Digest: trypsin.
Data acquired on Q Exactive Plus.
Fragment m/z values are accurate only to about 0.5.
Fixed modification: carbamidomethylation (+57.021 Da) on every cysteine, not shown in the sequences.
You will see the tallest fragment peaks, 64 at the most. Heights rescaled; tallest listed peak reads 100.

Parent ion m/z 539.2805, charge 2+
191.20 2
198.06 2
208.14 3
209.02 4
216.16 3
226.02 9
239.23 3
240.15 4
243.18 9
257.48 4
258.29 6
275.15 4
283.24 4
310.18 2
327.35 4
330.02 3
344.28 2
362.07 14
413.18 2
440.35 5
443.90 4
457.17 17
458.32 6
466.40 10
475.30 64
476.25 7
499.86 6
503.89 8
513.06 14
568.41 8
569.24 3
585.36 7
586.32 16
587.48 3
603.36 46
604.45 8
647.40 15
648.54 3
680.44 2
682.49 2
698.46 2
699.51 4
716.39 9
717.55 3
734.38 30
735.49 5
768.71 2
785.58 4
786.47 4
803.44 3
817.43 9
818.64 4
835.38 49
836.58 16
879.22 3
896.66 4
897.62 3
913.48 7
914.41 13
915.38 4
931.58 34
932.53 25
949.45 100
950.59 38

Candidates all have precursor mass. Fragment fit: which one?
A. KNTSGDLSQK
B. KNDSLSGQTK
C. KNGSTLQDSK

Selected: A, KNTSGDLSQK. Count of matched b and y ions: 14 for A, 6 for B and 6 for C.

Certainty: 99%
Fragment assignments:
| m/z | ion |
|---|---|
| 226.02 | b2-NH3 |
| 243.18 | b2 |
| 275.15 | y2 |
| 362.07 | y3 |
| 413.18 | b4-H2O |
| 466.40 | b9^2 or y9-H2O^2 |
| 475.30 | y4 |
| 476.25 | y4 iso1 |
| 585.36 | b6-H2O |
| 586.32 | b6-NH3 |
| 587.48 | b6-NH3 iso1 |
| 603.36 | b6 |
| 604.45 | b6 iso1 |
| 647.40 | y6 |
| 648.54 | y6 iso1 |
| 698.46 | b7-H2O |
| 716.39 | b7 |
| 717.55 | b7 iso1 |
| 734.38 | y7 |
| 735.49 | y7 iso1 |
| 786.47 | b8-NH3 |
| 803.44 | b8 |
| 817.43 | y8-H2O |
| 835.38 | y8 |
| 913.48 | b9-H2O |
| 914.41 | b9-NH3 |
| 915.38 | b9-NH3 iso1 |
| 931.58 | b9 |
| 932.53 | b9 iso1 |
| 949.45 | y9 |
| 950.59 | y9 iso1 |